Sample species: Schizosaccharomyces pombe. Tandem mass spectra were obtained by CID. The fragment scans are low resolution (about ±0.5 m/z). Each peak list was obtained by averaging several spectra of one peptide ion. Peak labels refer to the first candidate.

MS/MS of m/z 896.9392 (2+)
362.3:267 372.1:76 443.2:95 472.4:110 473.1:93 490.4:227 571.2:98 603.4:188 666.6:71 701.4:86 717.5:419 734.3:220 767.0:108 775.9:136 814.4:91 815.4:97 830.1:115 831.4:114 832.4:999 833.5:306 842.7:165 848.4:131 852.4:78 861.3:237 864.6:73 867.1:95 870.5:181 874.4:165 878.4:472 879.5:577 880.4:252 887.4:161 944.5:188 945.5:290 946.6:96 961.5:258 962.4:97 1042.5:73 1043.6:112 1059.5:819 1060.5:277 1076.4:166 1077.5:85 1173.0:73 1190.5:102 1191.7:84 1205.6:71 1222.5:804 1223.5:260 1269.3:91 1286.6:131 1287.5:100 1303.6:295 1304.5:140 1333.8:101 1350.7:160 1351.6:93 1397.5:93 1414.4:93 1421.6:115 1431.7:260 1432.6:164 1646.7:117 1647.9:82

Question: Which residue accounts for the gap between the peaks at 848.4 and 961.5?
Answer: The peaks are 113.1 apart, matching leucine or isoleucine (L/I) with residue mass 113.1.

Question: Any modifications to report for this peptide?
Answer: The answer is no.

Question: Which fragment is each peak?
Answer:
  362.3 y3 +SQK
  490.4 y4 +Q
  603.4 y5 +I
  717.5 y6 +N
  832.4 y7 +D
  945.5 y8 +I
  1059.5 y9 +N
  1222.5 y10 +Y
  1350.7 y11 +Q
  1421.6 y12 +A
  775.9 y13++ +E
  372.1 b3 +LEE
  443.2 b4 +A
  571.2 b5 +Q
  734.3 b6 +Y
  848.4 b7 +N
  961.5 b8 +I
  1076.4 b9 +D
  1190.5 b10 +N
  1303.6 b11 +I
  1431.7 b12 +Q
  1646.7 b14 +SQ
  814.4 y7-H2O
  815.4 y7-NH3
  1042.5 y9-NH3
  1205.6 y10-NH3
  831.4 b7-NH3
  944.5 b8-NH3
  1286.6 b11-NH3
  833.5 y7 isotope
  946.6 y8 isotope
  962.4 b8 isotope
  1060.5 y9 isotope
  1077.5 b9 isotope
  1191.7 b10 isotope
  1223.5 y10 isotope
  1287.5 b11-NH3 isotope
  1304.5 b11 isotope
  1351.6 y11 isotope
  1432.6 b12 isotope

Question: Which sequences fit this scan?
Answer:
1. LEEAQYNIDNIQSQK, probability 0.99

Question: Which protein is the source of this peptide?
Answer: Endoplasmic reticulum junction formation protein lunapark (lnp1, O94414), residues 24 to 38.

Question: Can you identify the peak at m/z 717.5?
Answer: Peak at m/z 717.5, assigned y6: the last 6 residues (NIQSQK), charge 1+.

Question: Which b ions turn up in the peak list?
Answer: b3, b4, b5, b6, b7, b8, b9, b10, b11, b12 and b14.

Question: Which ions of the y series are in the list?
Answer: y3, y4, y5, y6, y7, y8, y9, y10, y11, y12 and y13.